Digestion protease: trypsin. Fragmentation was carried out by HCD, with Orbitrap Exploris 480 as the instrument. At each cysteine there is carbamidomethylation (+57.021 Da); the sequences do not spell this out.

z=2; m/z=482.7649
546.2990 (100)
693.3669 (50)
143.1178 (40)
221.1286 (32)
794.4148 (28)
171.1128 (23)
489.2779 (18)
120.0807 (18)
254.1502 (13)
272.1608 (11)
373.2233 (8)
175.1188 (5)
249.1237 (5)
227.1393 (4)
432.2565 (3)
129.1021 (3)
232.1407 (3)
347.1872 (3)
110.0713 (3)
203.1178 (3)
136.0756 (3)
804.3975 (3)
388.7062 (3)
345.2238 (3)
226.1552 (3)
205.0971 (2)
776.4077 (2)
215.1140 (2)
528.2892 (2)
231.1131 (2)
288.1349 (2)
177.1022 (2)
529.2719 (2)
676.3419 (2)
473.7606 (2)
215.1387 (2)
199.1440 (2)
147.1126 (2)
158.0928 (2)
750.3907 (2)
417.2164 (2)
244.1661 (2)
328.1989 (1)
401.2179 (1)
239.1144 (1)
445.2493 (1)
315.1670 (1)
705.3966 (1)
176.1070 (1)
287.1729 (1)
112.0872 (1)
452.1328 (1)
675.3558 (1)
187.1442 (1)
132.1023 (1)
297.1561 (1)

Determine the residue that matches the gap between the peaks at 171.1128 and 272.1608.
A gap of 101.0480 fits threonine (T), residue mass 101.0477.

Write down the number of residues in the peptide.
A total of 10 residues.

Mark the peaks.
mz,ion
175.1188,y1+
232.1407,y2+
345.2238,y3+
432.2565,y4+
489.2779,y5+
546.2990,y6+
693.3669,y7+
347.1872,y7++
794.4148,y8+
171.1128,b2+
272.1608,b3+
158.0928,y1-NH3+
215.1140,y2-NH3+
328.1989,y3-NH3+
528.2892,y6-H2O+
529.2719,y6-NH3+
675.3558,y7-H2O+
676.3419,y7-NH3+
776.4077,y8-H2O+
388.7062,y8-H2O++
445.2493,y9-H2O++
254.1502,b3-H2O+
401.2179,b4-H2O+
143.1178,a2+
244.1661,a3+
473.7606,prec-H2O++
177.1022,internal FG-CO
187.1442,internal LT-CO
205.0971,internal FG
215.1387,internal LT
221.1286,internal TF-CO
231.1131,internal TF-H2O
249.1237,internal TF
315.1670,internal GGSL
112.0872,imm(R-NH3)
120.0807,imm(F)

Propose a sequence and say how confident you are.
{"GLTFGGSLGR": "99%"}